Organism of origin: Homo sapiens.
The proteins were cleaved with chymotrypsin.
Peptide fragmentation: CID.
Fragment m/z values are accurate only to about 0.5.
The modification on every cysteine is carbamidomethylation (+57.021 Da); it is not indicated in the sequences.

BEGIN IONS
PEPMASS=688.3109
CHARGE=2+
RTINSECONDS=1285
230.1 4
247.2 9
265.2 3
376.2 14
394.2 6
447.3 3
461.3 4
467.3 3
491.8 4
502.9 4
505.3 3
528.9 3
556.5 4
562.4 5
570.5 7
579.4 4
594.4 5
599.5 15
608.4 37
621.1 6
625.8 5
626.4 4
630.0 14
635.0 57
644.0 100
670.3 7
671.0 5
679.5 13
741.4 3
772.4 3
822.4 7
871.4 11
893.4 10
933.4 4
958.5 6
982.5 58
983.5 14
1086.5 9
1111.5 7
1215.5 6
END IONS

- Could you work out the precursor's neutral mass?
  The m/z less the proton mass (1.00728), all multiplied by 2, is 1374.607 Da.

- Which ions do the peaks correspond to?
  247.2 b2-H2O, 265.2 b2, 376.2 b3-H2O, 394.2 b3, 491.8 y10(2+), 505.3 y5, 556.5 y11(2+), 599.5 b11-H2O(2+), 608.4 b11(2+), 635.0 b12-H2O(2+), 644.0 b12(2+), 679.5 p-H2O(2+), 741.4 y7, 772.4 b7, 871.4 b8, 958.5 b9, 982.5 y10, 983.5 y10 isotope, 1086.5 b10, 1111.5 y11, 1215.5 b11

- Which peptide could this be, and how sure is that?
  {"YTEPGSHVSQEAA": 0.99}

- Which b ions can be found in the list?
  b2, b3, b7, b8, b9, b10, b11 and b12.

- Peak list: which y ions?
  y5, y7, y10 and y11.

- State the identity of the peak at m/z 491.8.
  The ion y10(2+) accounts for m/z 491.8: the last 10 residues (PGSHVSQEAA), charge 2+.